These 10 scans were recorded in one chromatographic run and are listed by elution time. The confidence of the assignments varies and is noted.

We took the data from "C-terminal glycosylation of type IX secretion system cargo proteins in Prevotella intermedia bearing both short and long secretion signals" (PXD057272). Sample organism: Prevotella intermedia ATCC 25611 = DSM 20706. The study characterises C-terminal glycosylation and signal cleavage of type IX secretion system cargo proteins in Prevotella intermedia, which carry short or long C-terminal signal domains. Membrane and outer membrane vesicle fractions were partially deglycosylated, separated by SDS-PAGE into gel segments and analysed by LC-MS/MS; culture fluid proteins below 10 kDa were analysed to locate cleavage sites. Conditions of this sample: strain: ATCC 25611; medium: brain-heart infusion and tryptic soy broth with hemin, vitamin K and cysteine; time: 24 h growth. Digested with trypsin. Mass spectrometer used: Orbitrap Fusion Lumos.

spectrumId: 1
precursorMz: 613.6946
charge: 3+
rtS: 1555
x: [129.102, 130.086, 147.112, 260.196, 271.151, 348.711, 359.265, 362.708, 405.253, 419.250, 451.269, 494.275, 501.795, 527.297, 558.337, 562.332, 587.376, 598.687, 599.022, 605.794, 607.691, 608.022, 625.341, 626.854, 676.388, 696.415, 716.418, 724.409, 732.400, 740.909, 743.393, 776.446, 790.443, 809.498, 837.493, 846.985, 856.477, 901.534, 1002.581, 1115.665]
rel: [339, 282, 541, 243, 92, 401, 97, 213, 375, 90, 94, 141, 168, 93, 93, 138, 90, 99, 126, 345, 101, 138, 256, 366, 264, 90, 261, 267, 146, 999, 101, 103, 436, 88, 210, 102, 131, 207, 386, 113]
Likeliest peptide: NRKPEVITK[+57.0215]EVEVIK
Probability correct: 90%
Matched intensity: 79%; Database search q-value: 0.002; Measured neutral mass: 1838.062 Da
Assignments:
y1-H2O 129.102
y1-NH3 130.086
y1 147.112
y2 260.196
b2 271.151
y3 359.265
b6^2+ 362.708
b7^2+ 419.250
y7^2+ 451.269
y8^2+ 501.795
y9^2+ 558.337
b9^2+ 562.332
y5 587.376
p-H2O^3+ 607.691
p-NH3^3+ 608.022
b5 625.341
b10^2+ 626.854
b11^2+ 676.388
a6 696.415
y6 716.418
b6 724.409
b12-NH3^2+ 732.400
b12^2+ 740.909
y13-NH3^2+ 776.446
b13^2+ 790.443
a7 809.498
b7 837.493
b14^2+ 846.985
y7 901.534
y8 1002.581
y9 1115.665

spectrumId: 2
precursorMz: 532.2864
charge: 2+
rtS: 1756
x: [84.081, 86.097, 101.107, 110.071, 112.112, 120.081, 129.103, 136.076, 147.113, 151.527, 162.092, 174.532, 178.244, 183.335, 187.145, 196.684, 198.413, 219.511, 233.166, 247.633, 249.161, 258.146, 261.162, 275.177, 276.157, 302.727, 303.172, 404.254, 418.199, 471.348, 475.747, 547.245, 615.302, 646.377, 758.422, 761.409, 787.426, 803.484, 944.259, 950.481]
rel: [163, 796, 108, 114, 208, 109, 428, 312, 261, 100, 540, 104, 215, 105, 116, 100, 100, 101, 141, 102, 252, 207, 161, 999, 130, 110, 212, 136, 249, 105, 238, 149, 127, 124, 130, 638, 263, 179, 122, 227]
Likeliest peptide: no confident match
Measured neutral mass: 1062.558 Da

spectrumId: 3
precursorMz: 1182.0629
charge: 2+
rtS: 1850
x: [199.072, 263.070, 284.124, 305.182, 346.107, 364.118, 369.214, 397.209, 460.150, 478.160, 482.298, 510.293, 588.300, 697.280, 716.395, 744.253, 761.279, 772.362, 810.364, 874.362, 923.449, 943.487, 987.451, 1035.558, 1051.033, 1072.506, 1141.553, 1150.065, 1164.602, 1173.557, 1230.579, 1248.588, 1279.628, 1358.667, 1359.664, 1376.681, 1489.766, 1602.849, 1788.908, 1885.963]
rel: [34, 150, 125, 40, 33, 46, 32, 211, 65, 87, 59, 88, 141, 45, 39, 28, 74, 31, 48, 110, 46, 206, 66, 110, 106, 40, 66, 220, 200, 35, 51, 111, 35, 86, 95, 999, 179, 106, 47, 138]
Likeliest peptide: M[+15.9949]DTNPGELIPEEYRKP[+15.9949]GEGAK
Probability correct: 30%
Other candidates: other (prob. 70%)
Measured neutral mass: 2362.111 Da
Assignments:
b2-CH4SO 199.072
b2 263.070
int. PGE 284.124
b3-H2O 346.107
b3 364.118
int. PGEL 397.209
b4-H2O 460.150
b4 478.160
int. PGELI 510.293
b7-CH4SO 697.280
b7-NH3 744.253
b7 761.279
b8-CH4SO 810.364
b8 874.362
b9-CH4SO 923.449
y17^2+ 943.487
b9 987.451
y19^2+ 1051.033
p-CH4SO^2+ 1150.065
p-NH3^2+ 1173.557
y11 1279.628
y12-H2O 1358.667
y12-NH3 1359.664
y12 1376.681
y13 1489.766
y14 1602.849
y16 1788.908
y17 1885.963

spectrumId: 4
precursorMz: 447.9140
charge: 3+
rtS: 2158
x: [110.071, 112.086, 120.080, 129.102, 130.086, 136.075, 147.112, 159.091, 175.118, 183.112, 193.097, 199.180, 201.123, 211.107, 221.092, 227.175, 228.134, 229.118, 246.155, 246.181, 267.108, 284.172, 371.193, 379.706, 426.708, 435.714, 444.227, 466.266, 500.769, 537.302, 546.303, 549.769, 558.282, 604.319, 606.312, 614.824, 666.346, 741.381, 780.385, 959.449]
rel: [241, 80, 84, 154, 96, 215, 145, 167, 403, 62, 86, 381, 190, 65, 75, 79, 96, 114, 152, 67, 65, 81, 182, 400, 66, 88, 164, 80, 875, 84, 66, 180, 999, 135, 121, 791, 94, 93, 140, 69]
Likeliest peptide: ILDLEHE[+14.0157]FRR
Probability correct: 85%
Other candidates: other (prob. 15%)
Matched intensity: 73%; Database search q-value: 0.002; Measured neutral mass: 1340.720 Da
Assignments:
Imm-H 110.071
Imm-R-NH3 112.086
Imm-F 120.080
y1 175.118
a2 199.180
int. LD-CO 201.123
b2 227.175
int. LD 229.118
int. EH 267.108
y5-NH3^2+ 371.193
y5^2+ 379.706
y6-NH3^2+ 435.714
y6^2+ 444.227
y7^2+ 500.769
y8-NH3^2+ 549.769
y8^2+ 558.282
y4-NH3 604.319
y9-NH3^2+ 606.312
y9^2+ 614.824
y5-NH3 741.381

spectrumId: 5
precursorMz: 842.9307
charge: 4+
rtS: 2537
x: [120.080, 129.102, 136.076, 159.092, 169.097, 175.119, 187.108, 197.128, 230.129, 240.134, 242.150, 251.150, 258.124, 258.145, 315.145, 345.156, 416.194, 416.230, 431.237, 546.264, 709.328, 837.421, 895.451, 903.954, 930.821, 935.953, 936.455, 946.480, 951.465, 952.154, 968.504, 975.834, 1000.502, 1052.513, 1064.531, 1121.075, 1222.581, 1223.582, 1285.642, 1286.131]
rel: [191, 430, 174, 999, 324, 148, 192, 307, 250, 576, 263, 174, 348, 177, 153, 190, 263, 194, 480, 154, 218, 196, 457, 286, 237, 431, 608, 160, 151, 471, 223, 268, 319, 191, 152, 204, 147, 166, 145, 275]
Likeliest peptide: VSAWAGIINSELQKPTSVSLSM[+15.9949]TNKYDAANR with an M+1 precursor
Probability correct: 80%
Other candidates: other (prob. 20%)
Measured neutral mass: 3367.694 Da (M+1 peak)
Assignments:
Imm-Y 136.076
Imm-W 159.092
b2-H2O 169.097
y1 175.119
b2 187.108
int. AW-CO 230.129
b3-H2O 240.134
int. LQ 242.150
int. AW 258.124
b3 258.145
int. WAG 315.145
int. SAW 345.156
int. SAWA 416.194
y4 431.237
y5 546.264
y6 709.328
y7 837.421
y17-CH4SO^2+ 903.954
y17^2+ 935.953
y17^2+ 13C 936.455
y8 951.465
y9 1052.513
y11-CH4SO 1222.581
y11-CH4SO 13C 1223.582
y23^2+ 1285.642

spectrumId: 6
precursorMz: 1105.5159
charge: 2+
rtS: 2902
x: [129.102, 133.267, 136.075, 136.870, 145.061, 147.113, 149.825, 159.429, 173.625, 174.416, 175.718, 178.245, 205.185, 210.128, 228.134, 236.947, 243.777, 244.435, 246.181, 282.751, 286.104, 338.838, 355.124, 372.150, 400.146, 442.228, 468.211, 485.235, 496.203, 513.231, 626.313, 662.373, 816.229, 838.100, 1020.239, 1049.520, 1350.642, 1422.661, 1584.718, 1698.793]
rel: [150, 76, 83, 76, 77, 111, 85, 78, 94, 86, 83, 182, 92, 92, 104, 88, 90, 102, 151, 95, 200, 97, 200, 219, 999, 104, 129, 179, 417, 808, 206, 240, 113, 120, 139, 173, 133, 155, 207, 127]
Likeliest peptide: [+26.0157]-SGDNILYADDAC[+57.0215]NITSEVVK
Probability correct: 40%
Other candidates: other (prob. 60%)
Measured neutral mass: 2209.017 Da
Assignments:
y1-H2O 129.102
Imm-Y 136.075
y1 147.113
int. NI 228.134
y2 246.181
b3 286.104
a4 372.150
b4 400.146
a5 485.235
b5-NH3 496.203
b5 513.231
b6 626.313
y6 662.373
y9 1049.520
y14 1584.718

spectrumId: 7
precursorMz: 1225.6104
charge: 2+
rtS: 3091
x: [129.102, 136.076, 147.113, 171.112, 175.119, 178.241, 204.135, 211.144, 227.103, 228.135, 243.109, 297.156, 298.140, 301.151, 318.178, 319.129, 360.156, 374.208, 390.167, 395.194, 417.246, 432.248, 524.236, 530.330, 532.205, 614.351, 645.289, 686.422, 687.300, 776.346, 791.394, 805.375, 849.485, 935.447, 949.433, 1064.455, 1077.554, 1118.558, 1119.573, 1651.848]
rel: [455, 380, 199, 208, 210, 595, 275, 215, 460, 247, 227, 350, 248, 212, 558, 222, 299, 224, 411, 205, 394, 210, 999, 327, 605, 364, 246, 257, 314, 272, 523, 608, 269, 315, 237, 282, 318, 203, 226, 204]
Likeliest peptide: [+26.0157]-VGDPEYISGEKDWVYGVLVNGK
Probability correct: 85%
Other candidates: other (prob. 15%)
Matched intensity: 41%; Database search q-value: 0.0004; Measured neutral mass: 2449.206 Da
Assignments:
y1-H2O 129.102
Imm-Y 136.076
y1 147.113
y2 204.135
b3 298.140
y3-NH3 301.151
y3 318.178
int. PEY 390.167
b4 395.194
y4 417.246
b5 524.236
y5 530.330
y7 686.422
b6 687.300
y8 849.485

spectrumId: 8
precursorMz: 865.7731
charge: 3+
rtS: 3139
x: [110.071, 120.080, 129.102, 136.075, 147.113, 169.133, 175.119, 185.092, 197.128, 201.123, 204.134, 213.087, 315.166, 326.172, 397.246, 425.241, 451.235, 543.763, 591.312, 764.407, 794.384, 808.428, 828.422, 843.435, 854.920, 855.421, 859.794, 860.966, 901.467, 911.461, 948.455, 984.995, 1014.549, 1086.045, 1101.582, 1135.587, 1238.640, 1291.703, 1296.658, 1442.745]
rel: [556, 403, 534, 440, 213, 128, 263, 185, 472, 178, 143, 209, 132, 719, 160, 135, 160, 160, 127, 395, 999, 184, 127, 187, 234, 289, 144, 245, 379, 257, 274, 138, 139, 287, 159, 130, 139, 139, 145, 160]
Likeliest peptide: [+26.0157]-LGEVTTFLHEFGHSLHGIFANSR
Probability correct: 85%
Other candidates: other (prob. 15%)
Matched intensity: 55%; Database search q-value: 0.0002; Measured neutral mass: 2594.297 Da
Assignments:
Imm-H 110.071
Imm-F 120.080
a2 169.133
y1 175.119
b2 197.128
int. VT 201.123
b3 326.172
a4 397.246
b4 425.241
y8^2+ 451.235
y7 764.407
y15^2+ 854.920
y15^2+ 13C 855.421
y8 901.467
y16^2+ 911.461
y17^2+ 984.995
y9 1014.549
y19^2+ 1086.045
y10 1101.582
y20^2+ 1135.587
y11 1238.640

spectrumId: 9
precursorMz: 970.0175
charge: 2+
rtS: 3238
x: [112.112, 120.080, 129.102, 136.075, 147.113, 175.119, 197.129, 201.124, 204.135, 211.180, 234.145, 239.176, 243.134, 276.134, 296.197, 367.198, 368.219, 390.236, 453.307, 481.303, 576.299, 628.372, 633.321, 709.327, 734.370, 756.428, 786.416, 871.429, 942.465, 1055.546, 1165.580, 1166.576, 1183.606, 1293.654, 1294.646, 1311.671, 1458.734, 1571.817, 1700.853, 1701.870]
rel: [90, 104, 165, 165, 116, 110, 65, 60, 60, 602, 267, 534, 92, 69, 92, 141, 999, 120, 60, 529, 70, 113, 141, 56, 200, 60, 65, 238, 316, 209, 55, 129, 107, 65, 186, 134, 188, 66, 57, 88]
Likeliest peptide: [+26.0157]-VLELFQQIAHTGGEGVSK
Probability correct: 85%
Other candidates: other (prob. 15%)
Matched intensity: 87%; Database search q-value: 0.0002; Measured neutral mass: 1938.020 Da
Assignments:
Imm-F 120.080
y1-H2O 129.102
y1 147.113
a2 211.180
y2 234.145
b2 239.176
int. LE 243.134
int. FQ 276.134
b3 368.219
y4 390.236
a4 453.307
b4 481.303
y6 576.299
b5 628.372
y7 633.321
y8 734.370
b6 756.428
y15^2+ 786.416
y9 871.429
y10 942.465
y11 1055.546
y12-NH3 1166.576
y12 1183.606
y13-H2O 1293.654
y13-NH3 1294.646
y13 1311.671
y14 1458.734
y15 1571.817
y16 1700.853
y16 13C 1701.870

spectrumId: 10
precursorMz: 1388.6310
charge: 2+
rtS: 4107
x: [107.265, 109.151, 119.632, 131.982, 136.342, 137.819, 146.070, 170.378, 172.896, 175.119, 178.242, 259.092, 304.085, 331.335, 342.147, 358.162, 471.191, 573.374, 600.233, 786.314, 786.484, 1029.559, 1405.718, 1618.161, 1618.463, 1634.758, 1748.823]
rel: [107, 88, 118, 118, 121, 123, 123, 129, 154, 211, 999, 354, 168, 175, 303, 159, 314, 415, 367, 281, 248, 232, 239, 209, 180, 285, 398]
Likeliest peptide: C[+39.9949]VVEEWIENNDDNFNENVTALLR
Probability correct: 70%
Other candidates: other (prob. 30%)
Measured neutral mass: 2775.247 Da
Assignments:
y1 175.119
int. EE 259.092
b3 342.147
int. VEE 358.162
b4 471.191
y5 573.374
b5 600.233
b6 786.314
y7 786.484
y9 1029.559
y12 1405.718
y15 1748.823